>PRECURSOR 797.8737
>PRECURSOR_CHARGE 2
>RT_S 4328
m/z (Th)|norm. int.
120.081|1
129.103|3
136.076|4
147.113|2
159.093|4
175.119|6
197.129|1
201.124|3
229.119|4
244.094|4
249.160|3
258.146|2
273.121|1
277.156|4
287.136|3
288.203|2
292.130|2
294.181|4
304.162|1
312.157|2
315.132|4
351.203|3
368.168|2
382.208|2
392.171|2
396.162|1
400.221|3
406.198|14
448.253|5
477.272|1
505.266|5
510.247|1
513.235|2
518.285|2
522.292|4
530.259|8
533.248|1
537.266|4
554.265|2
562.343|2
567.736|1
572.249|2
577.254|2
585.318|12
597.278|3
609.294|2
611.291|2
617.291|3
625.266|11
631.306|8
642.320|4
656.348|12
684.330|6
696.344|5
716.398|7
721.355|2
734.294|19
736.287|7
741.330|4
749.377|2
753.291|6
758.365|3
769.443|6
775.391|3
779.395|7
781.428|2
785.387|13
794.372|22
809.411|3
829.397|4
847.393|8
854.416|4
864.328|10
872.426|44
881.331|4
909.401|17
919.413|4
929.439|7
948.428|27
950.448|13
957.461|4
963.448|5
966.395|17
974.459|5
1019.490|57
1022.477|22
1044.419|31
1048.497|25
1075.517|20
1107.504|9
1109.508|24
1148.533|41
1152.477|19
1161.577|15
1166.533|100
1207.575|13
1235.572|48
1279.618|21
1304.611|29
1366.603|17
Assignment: IDMSEFSEAHSVSR - strong, 90%
Molecular formula: C66H103N19O25S
Precursor mass error: +14.7 ppm
Backbone bonds with an ion: 11 of 13
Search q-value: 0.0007
Precursor neutral mass: 1593.733 Da
Matched peaks: 120.081 = immonium F; 175.119 = y1; 201.124 = a2; 229.119 = b2; 448.253 = y4; 510.247 = y9^2; 585.318 = y5; 656.348 = y6; 741.330 = y13^2; 785.387 = y7; 854.416 = y8-18; 872.426 = y8; 1019.490 = y9; 1148.533 = y10; 1235.572 = y11; 1366.603 = y12
Probably co-isolated: GEGAIGSLDYTPEER, 2+, precursor 797.37. Ions: 244.094 = b3; 304.162 = y2; 315.132 = b4; 530.259 = y4; 631.306 = y5; 794.372 = y6; 909.401 = y7; 963.448 = b10; 1022.477 = y8; 1109.508 = y9; 1166.533 = y10; 1279.618 = y11

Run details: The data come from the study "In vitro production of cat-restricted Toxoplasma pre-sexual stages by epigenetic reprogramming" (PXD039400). The study covers Homo sapiens and Toxoplasma gondii RH. Sample conditions: strain: RH AP2XII-1 mAID / AP2XI-2 mAID; material: infected human foreskin fibroblast cells; genotype: AP2XII-1 and AP2XI-2 conditional double knockdown (auxin-inducible degron); treatment: indole-3-acetic acid (AP2 depletion); time: 48 h; medium: DMEM with 10% fetal bovine serum. Cleaved with trypsin. The spectra were recorded on Q Exactive HF.